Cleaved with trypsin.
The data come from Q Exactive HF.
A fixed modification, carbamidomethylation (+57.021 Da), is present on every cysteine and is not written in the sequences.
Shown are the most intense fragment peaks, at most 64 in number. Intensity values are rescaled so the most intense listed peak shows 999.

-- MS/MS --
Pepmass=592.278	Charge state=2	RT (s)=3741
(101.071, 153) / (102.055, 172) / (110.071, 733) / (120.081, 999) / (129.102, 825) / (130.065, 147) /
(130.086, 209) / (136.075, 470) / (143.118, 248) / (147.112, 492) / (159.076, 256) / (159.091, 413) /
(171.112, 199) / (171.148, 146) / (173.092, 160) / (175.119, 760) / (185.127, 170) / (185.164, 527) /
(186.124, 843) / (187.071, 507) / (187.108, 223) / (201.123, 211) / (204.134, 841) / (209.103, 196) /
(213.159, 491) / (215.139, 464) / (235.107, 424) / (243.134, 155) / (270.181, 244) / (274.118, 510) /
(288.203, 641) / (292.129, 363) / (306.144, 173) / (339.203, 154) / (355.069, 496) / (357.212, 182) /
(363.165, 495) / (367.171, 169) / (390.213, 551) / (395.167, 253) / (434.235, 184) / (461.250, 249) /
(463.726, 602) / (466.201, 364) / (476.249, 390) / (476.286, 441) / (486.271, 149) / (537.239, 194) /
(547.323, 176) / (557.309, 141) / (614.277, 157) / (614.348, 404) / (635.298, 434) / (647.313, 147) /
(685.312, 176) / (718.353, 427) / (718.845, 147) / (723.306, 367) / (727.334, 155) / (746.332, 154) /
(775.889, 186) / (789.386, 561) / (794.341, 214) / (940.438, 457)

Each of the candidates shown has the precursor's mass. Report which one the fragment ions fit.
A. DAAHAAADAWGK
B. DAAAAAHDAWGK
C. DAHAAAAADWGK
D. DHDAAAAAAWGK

Option A. The number of matched b and y ions is 14 for A, 8 for B, 11 for C and 6 for D.

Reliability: very strong, 99%
Ion assignments: 110.071 [immonium H], 129.102 [y1-H2O], 130.086 [y1-NH3], 147.112 [y1], 159.076 [a2], 159.091 [immonium W], 186.124 [y2-H2O], 187.071 [b2], 187.108 [y2-NH3], 204.134 [y2], 367.171 [a4], 390.213 [y3], 395.167 [b4], 461.250 [y4], 463.726 [y9 2+], 466.201 [b5], 537.239 [b6], 647.313 [y6], 718.353 [y7], 723.306 [b8], 789.386 [y8], 794.341 [b9]